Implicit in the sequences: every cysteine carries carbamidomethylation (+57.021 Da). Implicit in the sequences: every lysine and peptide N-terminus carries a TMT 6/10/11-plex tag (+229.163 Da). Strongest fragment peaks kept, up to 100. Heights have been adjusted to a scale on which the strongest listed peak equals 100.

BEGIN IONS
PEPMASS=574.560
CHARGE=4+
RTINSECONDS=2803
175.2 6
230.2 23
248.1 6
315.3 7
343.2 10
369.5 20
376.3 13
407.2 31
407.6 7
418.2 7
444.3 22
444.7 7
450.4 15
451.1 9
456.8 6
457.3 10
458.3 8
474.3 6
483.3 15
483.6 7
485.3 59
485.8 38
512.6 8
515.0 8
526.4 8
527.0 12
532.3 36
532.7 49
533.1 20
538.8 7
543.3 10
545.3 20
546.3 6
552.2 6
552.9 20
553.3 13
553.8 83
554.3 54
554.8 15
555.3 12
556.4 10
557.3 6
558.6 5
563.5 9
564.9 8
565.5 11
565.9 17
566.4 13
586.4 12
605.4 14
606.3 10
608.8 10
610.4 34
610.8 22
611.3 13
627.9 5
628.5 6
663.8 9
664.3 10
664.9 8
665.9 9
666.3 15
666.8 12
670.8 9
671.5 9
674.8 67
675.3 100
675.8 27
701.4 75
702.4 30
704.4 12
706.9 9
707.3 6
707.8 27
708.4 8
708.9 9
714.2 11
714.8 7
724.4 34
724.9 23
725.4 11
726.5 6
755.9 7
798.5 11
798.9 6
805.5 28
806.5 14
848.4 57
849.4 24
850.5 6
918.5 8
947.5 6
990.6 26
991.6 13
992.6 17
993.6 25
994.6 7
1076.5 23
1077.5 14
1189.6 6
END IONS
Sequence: VQEDFVEIHGKHNER
Estimated confidence: 99%
Not ruled out: nothing close
PTMs: only the fixed ones
Elemental formula: C95[13C]8H161N27[15N]2O30
From protein: Alpha-crystallin A chain (CRYAA, P02470)
Protein positions: 89-103
Species: Bos taurus
Peaks accounted for: 175.2 [y1], 407.2 [y8 3+], 418.2 [y3], 456.8 [y5 2+], 457.3 [b2], 485.3 [y6 2+], 532.7 [y11 3+], 538.8 [b7 2+], 553.8 [y7 2+], 586.4 [b3], 610.4 [y8 2+], 663.8 [b9 2+], 675.3 [y9 2+], 701.4 [b4], 702.4 [b4 13C], 724.4 [y10 2+], 848.4 [b5], 849.4 [b5 13C], 947.5 [b6], 1076.5 [b7], 1077.5 [b7 13C], 1189.6 [b8]

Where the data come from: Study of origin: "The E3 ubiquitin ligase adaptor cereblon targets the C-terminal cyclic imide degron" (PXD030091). Organisms in this study: Homo sapiens and Bos taurus. Sample details: material: eye lens; extract: tryptic peptides, high-pH reversed-phase fraction; fraction: 4. The protease used was trypsin. MS/MS on Orbitrap Fusion Lumos, fragmentation by CID. Fragment m/z values are accurate only to about 0.5.